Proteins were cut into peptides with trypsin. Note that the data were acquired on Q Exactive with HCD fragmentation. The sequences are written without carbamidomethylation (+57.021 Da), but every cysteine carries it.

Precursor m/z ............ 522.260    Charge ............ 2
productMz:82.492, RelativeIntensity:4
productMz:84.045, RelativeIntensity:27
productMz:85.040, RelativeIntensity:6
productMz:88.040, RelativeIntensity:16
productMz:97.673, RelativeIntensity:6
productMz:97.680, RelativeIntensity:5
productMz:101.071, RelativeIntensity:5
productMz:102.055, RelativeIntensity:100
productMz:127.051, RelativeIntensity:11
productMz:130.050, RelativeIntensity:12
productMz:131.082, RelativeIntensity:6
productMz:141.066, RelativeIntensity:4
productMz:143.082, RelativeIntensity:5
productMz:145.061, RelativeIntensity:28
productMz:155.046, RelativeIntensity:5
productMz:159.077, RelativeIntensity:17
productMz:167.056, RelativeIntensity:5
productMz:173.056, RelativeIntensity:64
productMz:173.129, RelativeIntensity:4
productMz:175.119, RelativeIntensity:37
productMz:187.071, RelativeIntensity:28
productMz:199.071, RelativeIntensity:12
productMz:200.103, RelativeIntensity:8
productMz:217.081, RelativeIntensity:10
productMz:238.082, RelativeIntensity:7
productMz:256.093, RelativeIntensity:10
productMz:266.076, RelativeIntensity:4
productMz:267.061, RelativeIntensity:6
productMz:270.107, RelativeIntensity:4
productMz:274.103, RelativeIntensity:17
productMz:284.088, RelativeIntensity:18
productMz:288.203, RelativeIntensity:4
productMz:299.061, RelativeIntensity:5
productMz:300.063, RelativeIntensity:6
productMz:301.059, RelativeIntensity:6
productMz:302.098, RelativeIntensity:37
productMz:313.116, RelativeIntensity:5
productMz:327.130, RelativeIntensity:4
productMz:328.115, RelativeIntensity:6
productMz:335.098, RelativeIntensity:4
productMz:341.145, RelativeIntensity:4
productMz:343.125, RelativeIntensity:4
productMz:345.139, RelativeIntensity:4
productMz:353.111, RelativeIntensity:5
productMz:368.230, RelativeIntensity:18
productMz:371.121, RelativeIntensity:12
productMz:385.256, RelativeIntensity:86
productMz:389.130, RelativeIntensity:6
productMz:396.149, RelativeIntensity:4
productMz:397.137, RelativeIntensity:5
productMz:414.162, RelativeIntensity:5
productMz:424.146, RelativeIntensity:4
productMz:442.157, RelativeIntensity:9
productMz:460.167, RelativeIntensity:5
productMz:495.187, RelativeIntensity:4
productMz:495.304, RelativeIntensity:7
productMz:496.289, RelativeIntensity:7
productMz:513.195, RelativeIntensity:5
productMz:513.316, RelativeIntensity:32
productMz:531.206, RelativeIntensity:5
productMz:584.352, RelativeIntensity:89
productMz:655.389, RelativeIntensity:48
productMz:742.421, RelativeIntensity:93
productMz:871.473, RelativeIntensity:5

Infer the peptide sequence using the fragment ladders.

Precursor record: m/z 522.260 | charge 2+ | neutral mass 1042.505 Da.

y ions, from the C-terminus, starting at water plus a proton (19.018):
y1 175.119: +156.101 = R
y2 288.203: +113.084 = L/I
y3 385.256: +97.053 = P
y4 513.316: +128.060 = Q
y5 584.352: +71.036 = A
y6 655.389: +71.037 = A
y7 742.421: +87.032 = S
y8 871.473: +129.052 = E
From the last y ion to the whole peptide (MH+): 172.04 = a gap that fits D + G (order open)

b series | from N-terminus | start H+ (1.007):
b2 173.056: +172.049 = a gap that fits D + G (order open)
b3 302.098: +129.042 = E
b4 389.130: +87.032 = S
b5 460.167: +71.037 = A
b6 531.206: +71.039 = A

These steps get as far as [172.049]ESAAQPLR, leaving the gaps open. L = Leu or Ile.

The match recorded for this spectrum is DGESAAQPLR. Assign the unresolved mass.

The gap of 172.049 is DG, calculated 172.048.
Total: 1042.504 Da calculated, 1042.505 Da from the precursor.

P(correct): 99%
Explained peaks: 84.05 [immonium E-H2O]; 88.04 [a1]; 101.07 [immonium Q]; 102.06 [immonium E]; 131.08 [int(SA-CO)]; 141.07 [int(SA-H2O)]; 143.08 [int(AA)]; 145.06 [a2]; 155.05 [b2-H2O]; 159.08 [int(SA)]; 173.06 [b2]; 175.12 [y1]; 187.07 [int(GE)]; 199.07 [int(ES-H2O)]; 200.10 [int(AQ)]; 217.08 [int(ES)]; 274.10 [a3]; 284.09 [b3-H2O]; 288.20 [y2]; 302.10 [b3]; 345.14 [int(GESA)]; 368.23 [y3-NH3]; 371.12 [b4-H2O]; 385.26 [y3]; 389.13 [b4]; 442.16 [b5-H2O]; 460.17 [b5]; 495.30 [y4-H2O]; 496.29 [y4-NH3]; 513.20 [b6-H2O]; 513.32 [y4]; 531.21 [b6]; 584.35 [y5]; 655.39 [y6]; 742.42 [y7]; 871.47 [y8]